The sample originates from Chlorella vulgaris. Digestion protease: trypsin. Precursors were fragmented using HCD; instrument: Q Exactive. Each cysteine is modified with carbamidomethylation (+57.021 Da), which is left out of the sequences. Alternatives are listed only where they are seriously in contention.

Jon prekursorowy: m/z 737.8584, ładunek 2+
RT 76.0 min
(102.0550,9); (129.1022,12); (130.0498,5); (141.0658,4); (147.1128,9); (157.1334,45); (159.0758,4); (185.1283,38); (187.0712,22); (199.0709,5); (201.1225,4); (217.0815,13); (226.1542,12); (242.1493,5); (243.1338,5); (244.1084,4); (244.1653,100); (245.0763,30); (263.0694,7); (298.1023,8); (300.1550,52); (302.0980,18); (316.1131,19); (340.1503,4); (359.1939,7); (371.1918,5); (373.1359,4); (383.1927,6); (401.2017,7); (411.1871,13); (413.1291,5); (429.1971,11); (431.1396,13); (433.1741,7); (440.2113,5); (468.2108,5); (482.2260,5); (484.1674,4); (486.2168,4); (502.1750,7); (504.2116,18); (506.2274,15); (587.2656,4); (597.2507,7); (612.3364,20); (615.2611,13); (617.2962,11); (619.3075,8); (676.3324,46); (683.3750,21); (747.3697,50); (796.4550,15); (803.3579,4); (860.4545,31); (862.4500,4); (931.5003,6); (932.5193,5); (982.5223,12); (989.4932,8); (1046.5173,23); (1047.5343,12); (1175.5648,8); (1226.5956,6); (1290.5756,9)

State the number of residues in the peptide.
It has 14 residues.

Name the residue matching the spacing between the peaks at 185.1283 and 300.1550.
Spacing 115.0267 -> aspartate (D), residue mass 115.0269.

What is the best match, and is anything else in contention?
1. LADEGELAGLM(+15.99)DPK [firm, 99%]

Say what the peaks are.
immonium E	102.0550
y1-H2O	129.1022
y1	147.1128
a2	157.1334
int(AD-CO)	159.0758
b2	185.1283
int(AD)	187.0712
int(DE-CO)	217.0815
y2-H2O	226.1542
int(LAG)	242.1493
int(EL)	243.1338
y2	244.1653
int(DE)	245.0763
int(M(+15.99)D)	263.0694
int(ADE-H2O)	298.1023
b3	300.1550
int(DEG)	302.0980
int(ADE)	316.1131
y3	359.1939
int(GELA)	371.1918
int(ADEG)	373.1359
a4	401.2017
b4-H2O	411.1871
b4	429.1971
int(DEGE)	431.1396
int(GLM(+15.99)D)	433.1741
b5-H2O	468.2108
b5	486.2168
y4	506.2274
a6	587.2656
b6-H2O	597.2507
y6-CH4SO	612.3364
b6	615.2611
y5	619.3075
y6	676.3324
y7-CH4SO	683.3750
y7	747.3697
y8-CH4SO	796.4550
y8	860.4545
y10-CH4SO	982.5223
y9	989.4932
y10	1046.5173
y11	1175.5648
y12-CH4SO	1226.5956
y12	1290.5756

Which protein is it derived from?
Glycine cleavage system H protein (D9Q98_002090, A0A9D4Z0K7), residues 135 to 148.